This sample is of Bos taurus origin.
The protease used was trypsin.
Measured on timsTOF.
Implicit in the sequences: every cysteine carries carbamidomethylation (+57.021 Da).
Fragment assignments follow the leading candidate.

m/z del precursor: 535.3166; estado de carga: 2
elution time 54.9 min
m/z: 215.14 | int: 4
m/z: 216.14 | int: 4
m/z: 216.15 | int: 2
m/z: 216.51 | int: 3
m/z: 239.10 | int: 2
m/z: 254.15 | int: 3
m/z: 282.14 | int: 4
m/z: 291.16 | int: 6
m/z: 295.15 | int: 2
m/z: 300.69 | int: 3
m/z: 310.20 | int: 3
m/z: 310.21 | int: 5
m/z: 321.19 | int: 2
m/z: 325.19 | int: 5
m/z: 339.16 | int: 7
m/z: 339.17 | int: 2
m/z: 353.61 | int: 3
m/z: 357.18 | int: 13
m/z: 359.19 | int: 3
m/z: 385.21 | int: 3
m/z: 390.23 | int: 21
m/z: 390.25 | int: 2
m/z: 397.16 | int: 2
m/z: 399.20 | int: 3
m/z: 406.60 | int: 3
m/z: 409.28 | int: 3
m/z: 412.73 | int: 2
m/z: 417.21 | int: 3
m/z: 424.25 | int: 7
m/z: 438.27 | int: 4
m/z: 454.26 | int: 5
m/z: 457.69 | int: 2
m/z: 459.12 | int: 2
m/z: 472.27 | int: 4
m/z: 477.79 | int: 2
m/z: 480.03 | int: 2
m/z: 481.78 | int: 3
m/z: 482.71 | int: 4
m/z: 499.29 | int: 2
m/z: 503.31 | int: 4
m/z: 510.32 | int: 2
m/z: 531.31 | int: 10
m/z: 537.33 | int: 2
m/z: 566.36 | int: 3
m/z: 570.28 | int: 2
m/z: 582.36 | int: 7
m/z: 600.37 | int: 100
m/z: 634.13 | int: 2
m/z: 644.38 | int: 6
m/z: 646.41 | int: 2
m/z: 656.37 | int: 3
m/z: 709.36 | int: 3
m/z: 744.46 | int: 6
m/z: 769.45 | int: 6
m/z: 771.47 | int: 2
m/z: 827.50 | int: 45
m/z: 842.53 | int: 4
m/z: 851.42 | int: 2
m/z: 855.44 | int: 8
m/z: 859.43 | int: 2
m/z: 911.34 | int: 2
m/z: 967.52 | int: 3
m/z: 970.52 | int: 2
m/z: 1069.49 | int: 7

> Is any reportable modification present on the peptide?
No, there is none to report.

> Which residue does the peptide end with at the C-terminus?
K (lysine).

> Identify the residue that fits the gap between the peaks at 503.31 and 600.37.
For a gap of 97.06, the match is proline (P), with residue mass 97.05.

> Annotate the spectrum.
600.37 is y6, 827.50 is y9, 390.23 is y4, 357.18 is b4, 582.36 is y6-H2O, 291.16 is y3, 325.19 is GGIP internal, 310.21 is PIV internal, 454.26 is PIVGS internal, 282.14 is b3-H2O, 503.31 is y5, 215.14 is a2, 300.69 is y6²⁺

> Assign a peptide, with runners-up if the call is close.
ELGGIPIVGSK
Reliability: 0.99

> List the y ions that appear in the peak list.
y3, y4, y5, y6 and y9.